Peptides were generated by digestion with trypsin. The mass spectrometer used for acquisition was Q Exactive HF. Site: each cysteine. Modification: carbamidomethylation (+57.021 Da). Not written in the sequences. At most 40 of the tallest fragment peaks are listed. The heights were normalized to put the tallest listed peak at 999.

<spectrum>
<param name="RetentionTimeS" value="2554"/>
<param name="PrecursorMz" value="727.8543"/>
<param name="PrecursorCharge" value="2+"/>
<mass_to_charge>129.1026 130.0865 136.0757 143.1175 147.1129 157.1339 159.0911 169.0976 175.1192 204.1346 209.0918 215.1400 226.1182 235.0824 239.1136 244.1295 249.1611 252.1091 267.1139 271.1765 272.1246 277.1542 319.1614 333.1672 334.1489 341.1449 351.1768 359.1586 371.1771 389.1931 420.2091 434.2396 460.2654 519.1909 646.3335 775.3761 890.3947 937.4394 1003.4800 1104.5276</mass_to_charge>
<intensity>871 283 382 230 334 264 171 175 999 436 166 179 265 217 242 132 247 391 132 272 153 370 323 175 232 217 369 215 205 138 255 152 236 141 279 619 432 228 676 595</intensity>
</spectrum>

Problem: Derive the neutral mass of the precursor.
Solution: By the relation M = (m/z − 1.00728) × 2, M is 1453.694 Da.

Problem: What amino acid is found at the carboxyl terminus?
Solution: R (arginine).

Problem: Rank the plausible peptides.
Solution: VNHTLDEGEWVR (almost certain)

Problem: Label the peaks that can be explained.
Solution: 175.1192 y1, 460.2654 y3, 646.3335 y5, 775.3761 y6, 890.3947 y7, 1003.4800 y8, 1104.5276 y9, 351.1768 b3, 333.1672 b3-H2O, 334.1489 b3-NH3, 159.0911 imm(W)